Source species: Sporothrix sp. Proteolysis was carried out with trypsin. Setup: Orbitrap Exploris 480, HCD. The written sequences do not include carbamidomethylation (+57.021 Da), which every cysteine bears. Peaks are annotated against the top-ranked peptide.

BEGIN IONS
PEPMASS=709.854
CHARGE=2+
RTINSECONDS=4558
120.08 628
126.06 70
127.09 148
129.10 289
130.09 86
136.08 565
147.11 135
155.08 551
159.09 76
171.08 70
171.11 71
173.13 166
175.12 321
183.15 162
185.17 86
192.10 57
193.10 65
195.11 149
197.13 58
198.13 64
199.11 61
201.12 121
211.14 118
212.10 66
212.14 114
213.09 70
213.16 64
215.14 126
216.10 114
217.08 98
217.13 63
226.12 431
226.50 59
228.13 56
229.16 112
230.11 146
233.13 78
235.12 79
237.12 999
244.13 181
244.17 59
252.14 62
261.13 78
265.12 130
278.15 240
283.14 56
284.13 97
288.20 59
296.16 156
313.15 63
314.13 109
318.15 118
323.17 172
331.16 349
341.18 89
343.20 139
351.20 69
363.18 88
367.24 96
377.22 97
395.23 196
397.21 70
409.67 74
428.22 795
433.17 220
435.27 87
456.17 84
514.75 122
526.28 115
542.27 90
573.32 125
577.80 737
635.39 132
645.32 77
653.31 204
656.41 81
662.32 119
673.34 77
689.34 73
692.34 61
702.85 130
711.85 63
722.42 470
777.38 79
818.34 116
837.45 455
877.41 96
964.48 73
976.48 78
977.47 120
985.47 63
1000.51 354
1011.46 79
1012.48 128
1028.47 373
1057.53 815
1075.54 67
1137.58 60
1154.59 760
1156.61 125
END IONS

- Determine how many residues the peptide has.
  Its length is 12 residues.

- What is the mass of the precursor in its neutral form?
  That works out to 1417.693 Da: (m/z − 1.00728) × 2.

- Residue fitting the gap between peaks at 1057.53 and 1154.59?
  A residue mass of 97.05, that of proline (P), matches the observed gap of 97.06.

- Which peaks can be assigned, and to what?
  - 175.12: y1 +R
- 288.20: y2 +L
- 435.27: y3 +F
- 635.39: y5 +SI
- 722.42: y6 +S
- 837.45: y7 +D
- 1000.51: y8 +Y
- 1057.53: y9 +G
- 1154.59: y10 +P
- 577.80: y10 2+
- 265.12: b2 +TY
- 237.12: a2
- 318.15: int YPG
- 433.17: int PGYD
- 120.08: imm(F)
- 136.08: imm(Y)

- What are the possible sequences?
  TYPGYDSSIFLR, secure, 99%

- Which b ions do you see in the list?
  b2.

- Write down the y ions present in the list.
  y1, y2, y3, y5, y6, y7, y8, y9 and y10.

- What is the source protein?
  Vacuolar protein sorting-associated protein 13 (VPS13, A0ABP0CE24, Sporothrix eucalyptigena), residues 1241 to 1252.

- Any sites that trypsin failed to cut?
  None.